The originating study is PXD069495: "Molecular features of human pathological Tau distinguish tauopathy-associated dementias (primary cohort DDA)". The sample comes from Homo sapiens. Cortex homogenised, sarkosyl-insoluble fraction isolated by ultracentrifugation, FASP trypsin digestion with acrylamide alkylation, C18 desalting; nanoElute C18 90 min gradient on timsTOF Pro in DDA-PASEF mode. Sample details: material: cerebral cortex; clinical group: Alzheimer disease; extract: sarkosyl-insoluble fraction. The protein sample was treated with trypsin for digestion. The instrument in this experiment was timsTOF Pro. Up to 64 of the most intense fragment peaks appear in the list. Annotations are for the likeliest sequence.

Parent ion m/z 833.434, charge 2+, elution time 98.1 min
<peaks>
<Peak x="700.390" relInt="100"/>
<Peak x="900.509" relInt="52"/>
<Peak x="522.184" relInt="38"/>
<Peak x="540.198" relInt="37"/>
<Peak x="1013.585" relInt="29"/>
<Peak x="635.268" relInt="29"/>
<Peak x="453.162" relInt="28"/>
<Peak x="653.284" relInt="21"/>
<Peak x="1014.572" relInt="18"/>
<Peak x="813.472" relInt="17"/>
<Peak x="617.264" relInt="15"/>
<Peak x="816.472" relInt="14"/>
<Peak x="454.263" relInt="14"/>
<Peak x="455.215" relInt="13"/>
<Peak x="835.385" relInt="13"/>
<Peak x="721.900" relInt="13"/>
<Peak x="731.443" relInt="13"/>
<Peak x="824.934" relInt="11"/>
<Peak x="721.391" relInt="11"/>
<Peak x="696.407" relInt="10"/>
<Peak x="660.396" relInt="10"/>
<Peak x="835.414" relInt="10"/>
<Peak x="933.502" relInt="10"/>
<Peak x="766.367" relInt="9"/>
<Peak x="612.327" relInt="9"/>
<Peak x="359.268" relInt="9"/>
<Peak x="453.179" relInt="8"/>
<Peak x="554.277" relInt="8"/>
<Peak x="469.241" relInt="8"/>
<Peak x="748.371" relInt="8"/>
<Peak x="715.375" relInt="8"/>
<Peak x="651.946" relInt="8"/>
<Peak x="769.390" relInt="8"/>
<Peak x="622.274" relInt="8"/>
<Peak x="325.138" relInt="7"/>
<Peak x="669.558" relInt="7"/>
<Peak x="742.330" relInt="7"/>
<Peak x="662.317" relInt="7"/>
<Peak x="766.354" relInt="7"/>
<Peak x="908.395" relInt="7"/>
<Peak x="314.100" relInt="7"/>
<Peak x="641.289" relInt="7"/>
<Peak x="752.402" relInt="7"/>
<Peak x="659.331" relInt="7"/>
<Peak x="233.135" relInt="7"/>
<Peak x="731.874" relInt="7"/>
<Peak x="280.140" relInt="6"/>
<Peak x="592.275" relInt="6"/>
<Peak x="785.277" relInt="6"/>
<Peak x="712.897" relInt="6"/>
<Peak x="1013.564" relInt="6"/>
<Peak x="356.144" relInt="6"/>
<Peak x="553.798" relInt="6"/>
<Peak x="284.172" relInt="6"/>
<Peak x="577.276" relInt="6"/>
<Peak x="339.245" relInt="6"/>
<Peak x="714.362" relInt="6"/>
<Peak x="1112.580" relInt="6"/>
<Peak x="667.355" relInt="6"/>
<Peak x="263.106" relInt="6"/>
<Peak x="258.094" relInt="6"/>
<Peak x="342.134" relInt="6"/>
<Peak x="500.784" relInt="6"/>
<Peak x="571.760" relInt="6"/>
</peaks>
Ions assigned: 359.268 y3 +IVK; 700.390 y6 +PED; 813.472 y7 +L; 900.509 y8 +S; 1013.585 y9 +L; 453.162 b4; 540.198 b5 +S; 653.284 b6 +L; 766.367 b7 +L; 522.184 b5-H2O; 635.268 b6-H2O; 835.385 b8-H2O; 824.934 precursor-NH3^2; 342.134 internal-PED; 455.215 internal-LPED
Best candidate: [Gln->pyro-Glu]-QPEDSLLSLPEDIVK
Posterior probability: 99%
Other candidates: -
Modifications: cyclisation to pyroglutamate on the N-terminus
Monoisotopic mass: 1664.8509 Da
Bonds covered: 7 of 14
Organism: Homo sapiens
Observed mass: 1664.853 Da